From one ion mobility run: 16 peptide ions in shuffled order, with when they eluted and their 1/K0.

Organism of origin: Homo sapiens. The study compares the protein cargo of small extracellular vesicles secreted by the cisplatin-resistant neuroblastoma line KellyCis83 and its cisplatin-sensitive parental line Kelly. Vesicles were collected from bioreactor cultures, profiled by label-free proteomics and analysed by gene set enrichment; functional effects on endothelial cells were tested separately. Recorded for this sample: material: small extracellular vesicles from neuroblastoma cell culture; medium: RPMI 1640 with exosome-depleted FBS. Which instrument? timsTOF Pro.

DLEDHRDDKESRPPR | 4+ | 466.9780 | 7.7 min | 0.769
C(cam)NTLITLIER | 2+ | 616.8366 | 40.1 min | 0.929
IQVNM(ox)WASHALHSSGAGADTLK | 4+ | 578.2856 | 27.3 min | 0.833
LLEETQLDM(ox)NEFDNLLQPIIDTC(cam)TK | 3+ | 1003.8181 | 57.1 min | 1.068
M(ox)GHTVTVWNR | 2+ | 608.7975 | 14.2 min | 0.907
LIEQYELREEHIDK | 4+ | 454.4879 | 21.5 min | 0.774
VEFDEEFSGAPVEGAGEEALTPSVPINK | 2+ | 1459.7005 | 44.3 min | 1.366
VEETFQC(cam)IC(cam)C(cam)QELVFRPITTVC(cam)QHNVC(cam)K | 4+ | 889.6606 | 39.8 min | 1.034
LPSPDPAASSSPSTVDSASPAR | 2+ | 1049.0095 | 33.4 min | 1.244
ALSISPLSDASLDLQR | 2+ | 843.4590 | 42.7 min | 1.101
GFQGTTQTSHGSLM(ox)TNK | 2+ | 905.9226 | 11.2 min | 1.187
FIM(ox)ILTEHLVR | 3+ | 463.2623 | 36.8 min | 0.794
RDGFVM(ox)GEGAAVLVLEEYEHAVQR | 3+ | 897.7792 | 47.7 min | 1.151
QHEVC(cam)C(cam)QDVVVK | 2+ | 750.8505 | 12.8 min | 0.991
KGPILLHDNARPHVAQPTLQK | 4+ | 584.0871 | 17.3 min | 0.900
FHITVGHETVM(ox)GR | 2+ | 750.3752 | 18.2 min | 1.081